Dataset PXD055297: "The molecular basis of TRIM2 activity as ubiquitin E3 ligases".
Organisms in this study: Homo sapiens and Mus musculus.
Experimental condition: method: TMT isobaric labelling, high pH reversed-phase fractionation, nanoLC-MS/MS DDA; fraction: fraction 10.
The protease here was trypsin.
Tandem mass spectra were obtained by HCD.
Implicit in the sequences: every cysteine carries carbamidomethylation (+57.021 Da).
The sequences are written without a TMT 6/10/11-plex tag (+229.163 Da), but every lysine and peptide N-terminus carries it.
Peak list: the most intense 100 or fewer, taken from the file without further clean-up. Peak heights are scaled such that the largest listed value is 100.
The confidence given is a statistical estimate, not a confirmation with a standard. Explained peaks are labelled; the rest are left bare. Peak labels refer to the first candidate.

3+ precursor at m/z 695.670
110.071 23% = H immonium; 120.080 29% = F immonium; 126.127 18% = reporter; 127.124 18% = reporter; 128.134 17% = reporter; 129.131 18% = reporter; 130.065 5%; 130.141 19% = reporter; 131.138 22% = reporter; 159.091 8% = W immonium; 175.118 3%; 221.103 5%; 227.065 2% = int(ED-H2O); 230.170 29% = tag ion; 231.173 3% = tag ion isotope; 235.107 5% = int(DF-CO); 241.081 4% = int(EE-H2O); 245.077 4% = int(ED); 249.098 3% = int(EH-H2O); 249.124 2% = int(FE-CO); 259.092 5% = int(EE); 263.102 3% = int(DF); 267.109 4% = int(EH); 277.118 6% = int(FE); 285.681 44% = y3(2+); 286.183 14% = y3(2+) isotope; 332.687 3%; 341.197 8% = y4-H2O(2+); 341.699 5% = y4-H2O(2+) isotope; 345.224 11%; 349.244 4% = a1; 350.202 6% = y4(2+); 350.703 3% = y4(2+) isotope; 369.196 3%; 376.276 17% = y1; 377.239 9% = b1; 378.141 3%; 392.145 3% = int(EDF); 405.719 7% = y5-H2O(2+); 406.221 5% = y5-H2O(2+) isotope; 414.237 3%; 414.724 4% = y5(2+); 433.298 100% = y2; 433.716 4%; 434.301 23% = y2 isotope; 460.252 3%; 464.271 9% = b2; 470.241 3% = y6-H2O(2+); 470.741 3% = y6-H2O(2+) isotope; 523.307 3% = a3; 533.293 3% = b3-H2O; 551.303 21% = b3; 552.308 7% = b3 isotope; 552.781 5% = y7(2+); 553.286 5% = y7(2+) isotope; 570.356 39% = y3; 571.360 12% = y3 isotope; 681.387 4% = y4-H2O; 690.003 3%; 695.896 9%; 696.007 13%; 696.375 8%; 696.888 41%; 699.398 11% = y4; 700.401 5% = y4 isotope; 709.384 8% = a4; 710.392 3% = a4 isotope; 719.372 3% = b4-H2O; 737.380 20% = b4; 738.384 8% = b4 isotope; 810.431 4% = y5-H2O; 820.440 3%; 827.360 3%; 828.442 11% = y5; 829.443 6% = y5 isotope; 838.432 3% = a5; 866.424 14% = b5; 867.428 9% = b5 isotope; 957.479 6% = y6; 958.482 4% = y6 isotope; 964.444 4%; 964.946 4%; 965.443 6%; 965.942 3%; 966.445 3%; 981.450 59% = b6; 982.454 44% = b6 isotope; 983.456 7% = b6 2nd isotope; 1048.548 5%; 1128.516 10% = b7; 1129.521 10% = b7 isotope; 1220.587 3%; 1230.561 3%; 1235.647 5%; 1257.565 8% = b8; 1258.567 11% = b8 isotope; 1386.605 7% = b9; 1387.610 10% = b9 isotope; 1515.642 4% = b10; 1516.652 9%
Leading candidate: FSSWEDFEEEHGK
ID confidence: firm, 99%
Also possible: none in contention
PTMs: only the fixed ones | Formula: C89[13C]8H135N19[15N]2O30 | Monoisotopic mass: 2083.9893 Da | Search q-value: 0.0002 | Order not shown by the fragments: none